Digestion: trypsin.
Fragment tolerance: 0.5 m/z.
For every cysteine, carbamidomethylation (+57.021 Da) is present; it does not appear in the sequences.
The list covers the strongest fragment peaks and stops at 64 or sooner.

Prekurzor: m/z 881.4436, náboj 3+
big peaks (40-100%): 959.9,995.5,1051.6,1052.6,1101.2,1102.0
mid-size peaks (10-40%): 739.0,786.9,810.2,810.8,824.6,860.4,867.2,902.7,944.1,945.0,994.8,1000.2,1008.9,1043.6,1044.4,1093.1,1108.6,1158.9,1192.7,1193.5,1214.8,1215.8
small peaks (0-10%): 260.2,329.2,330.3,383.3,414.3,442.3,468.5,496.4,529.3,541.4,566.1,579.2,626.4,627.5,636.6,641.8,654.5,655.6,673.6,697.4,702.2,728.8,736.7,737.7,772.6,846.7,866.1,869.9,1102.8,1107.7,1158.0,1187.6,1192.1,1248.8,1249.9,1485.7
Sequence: DVGGIVLANACGPCIGQWDRKDIK, probability 0.99
Calculated monoisotopic mass: 2641.3105 Da | Error: -0.6 ppm | Matched intensity: 45% | Cleavages seen: 11 of 23 | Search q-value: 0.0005 | Order not shown by the fragments: D1-V2, G12-D22
Interpreted peaks:
260.2: y2
329.2: b4
414.3: a5
442.3: b5
541.4: b6
626.4: a7
654.5: b7
655.6: b7 iso1
697.4: a8
786.9: y13^2+
810.2: y22^3+
867.2: y14^2+
902.7: y15^2+
959.9: y16^2+
994.8: y17^2+
1051.6: y18^2+
1052.6: b11-H2O
1101.2: y19^2+
1158.0: y20^2+
1192.1: b22^2+
1214.8: y22^2+
1248.8: b23^2+